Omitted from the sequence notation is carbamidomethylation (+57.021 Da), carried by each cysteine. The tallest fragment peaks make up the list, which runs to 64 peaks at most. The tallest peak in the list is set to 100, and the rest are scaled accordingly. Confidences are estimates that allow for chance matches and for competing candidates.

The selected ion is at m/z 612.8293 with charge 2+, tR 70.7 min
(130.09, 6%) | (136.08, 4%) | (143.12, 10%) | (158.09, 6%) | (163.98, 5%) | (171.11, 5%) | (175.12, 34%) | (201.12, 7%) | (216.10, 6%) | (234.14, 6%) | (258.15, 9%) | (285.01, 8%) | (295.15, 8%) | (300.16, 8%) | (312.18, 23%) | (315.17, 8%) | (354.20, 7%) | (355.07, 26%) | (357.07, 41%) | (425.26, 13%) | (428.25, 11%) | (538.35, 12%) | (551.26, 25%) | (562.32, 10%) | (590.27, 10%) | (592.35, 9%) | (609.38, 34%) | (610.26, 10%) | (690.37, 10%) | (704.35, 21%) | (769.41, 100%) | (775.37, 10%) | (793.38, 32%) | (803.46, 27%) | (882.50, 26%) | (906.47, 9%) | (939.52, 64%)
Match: DGLGLCALIHR [0.99]
Modifications: only the fixed ones; Elemental formula: C52H89N17O15S; Share of listed intensity explained: 52%; Source protein: Alpha-actinin-2 (Actn2, Q9JI91); Residues: 182-192; Observed mass: 1223.644 Da; Order not fixed by the main ion series: D1-L3
Explained peaks: 175.12 [y1+]; 312.18 [y2+]; 425.26 [y3+]; 538.35 [y4+]; 609.38 [y5+]; 769.41 [y6+]; 882.50 [y7+]; 939.52 [y8+]; 158.09 [y1-NH3+]; 295.15 [y2-NH3+]; 258.15 [a3+]; 143.12 [internal GL-CO]; 171.11 [internal GL]

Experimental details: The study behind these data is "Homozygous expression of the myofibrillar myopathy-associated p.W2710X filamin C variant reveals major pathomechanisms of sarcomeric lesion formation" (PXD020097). The sample was obtained from Mus musculus. Sample conditions: material: soleus muscle fiber sarcoplasm, laser-microdissected; extract: tryptic digest. The protein sample was treated with trypsin for digestion. Tandem mass spectra were obtained on Q Exactive.